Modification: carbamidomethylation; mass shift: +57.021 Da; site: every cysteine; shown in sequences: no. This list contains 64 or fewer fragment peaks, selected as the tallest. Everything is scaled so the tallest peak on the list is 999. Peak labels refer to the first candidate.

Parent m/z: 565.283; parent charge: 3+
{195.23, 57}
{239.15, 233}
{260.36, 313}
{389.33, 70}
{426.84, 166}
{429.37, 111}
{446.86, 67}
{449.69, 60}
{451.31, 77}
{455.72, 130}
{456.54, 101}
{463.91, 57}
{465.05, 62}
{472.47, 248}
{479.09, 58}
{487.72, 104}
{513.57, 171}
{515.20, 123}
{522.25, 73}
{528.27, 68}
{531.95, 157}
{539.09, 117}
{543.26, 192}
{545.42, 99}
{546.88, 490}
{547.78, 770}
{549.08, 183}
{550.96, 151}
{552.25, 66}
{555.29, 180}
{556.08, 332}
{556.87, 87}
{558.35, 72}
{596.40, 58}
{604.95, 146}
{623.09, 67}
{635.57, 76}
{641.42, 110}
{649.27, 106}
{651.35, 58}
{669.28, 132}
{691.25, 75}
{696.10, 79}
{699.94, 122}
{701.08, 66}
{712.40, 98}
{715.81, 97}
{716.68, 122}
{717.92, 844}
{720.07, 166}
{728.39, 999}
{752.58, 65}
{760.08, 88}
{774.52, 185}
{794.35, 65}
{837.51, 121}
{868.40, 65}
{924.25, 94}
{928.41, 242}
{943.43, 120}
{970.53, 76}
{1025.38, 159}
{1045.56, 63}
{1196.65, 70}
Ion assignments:
260.36,y2
389.33,y3
195.23,y3^2
649.27,y5
429.37,y7^2
928.41,y8
465.05,y8^2
1025.38,y9
513.57,y9^2
635.57,y11^2
699.94,y12^2
728.39,y13^2
239.15,b2
556.08,b5
669.28,b6
837.51,b8
487.72,b9^2
1045.56,b10
604.95,b11^2
717.92,b13^2
774.52,b14^2
455.72,y8-H2O^2
651.35,b6-H2O
Proposed peptides:
1. THGEMLPAHAYPELK [0.99]
Matched intensity: 48%
Peptide ends: one end was not made by the enzyme
Order not fixed by the main ion series: T1-H2

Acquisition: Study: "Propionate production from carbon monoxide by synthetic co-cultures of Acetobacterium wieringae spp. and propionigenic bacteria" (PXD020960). The study's record names Acetobacterium wieringae and Anaerotignum neopropionicum DSM 3847. Experimental condition: strain: Acetobacterium wieringae strain JM + Anaerotignum neopropionicum DSM 3847; material: cell pellet; treatment: carbon monoxide with 20 mM acetate; medium: basal medium with 1 mM formate, 0.1 g/L yeast extract, 20 mM acetate, CO/N2/CO2 (50:30:20) headspace; time: day 4; extract: SDS lysate, in-gel trypsin digest; fraction: gel slice 2. Protease for the digest: trypsin. The instrument in this experiment was LTQ Orbitrap; ions were fragmented by CID. Expect fragment mass errors of up to 0.5 m/z.